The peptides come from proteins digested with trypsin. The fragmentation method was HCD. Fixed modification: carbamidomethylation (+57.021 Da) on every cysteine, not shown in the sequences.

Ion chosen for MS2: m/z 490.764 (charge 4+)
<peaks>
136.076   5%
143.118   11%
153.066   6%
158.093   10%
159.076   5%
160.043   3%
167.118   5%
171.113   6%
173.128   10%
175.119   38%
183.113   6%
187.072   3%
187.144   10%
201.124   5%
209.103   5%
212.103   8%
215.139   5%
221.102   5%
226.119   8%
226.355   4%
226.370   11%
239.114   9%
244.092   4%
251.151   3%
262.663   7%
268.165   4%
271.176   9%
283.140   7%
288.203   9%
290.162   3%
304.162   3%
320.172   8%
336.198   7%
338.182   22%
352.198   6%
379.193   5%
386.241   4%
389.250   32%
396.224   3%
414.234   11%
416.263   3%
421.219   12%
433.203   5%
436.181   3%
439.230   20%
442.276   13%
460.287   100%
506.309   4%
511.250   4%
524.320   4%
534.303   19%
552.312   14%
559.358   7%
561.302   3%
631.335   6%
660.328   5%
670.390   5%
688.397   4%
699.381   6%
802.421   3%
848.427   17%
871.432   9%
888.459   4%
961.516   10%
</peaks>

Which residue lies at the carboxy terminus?
It is arginine (R).

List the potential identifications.
SLHTLFGDKLCT[Formyl]VATLR (prob. 90%)

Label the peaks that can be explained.
VA-CO internal (143.118), y_1-NH3 (158.093), VA internal (171.113), a_2 (173.128), y_1 (175.119), b_2-H2O (183.113), TL-CO internal (187.144), b_2 (201.124), TL internal (215.139), HT-H2O internal (221.102), HT internal (239.114), LH internal (251.151), y_2-NH3 (271.176), y_2 (288.203), b_3-H2O (320.172), b_3 (338.182), LHT internal (352.198), y_3 (389.250), GDKL internal (414.234), y_11+++ (421.219), b_4 (439.230), y_4-H2O (442.276), y_4 (460.287), a_5 (524.320), b_5-H2O (534.303), b_5 (552.312), y_5 (559.358), y_11++ (631.335), y_6-H2O (670.390), y_6 (688.397), b_6 (699.381), y_7 (848.427), b_8 (871.432), y_8 (961.516)

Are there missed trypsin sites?
Cleavage did not occur after K9; the total is 1.

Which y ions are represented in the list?
y1, y2, y3, y4, y5, y6, y7, y8 and y11.

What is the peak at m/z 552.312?
The peak at m/z 552.312 is b_5: the first 5 residues (SLHTL), charge 1+.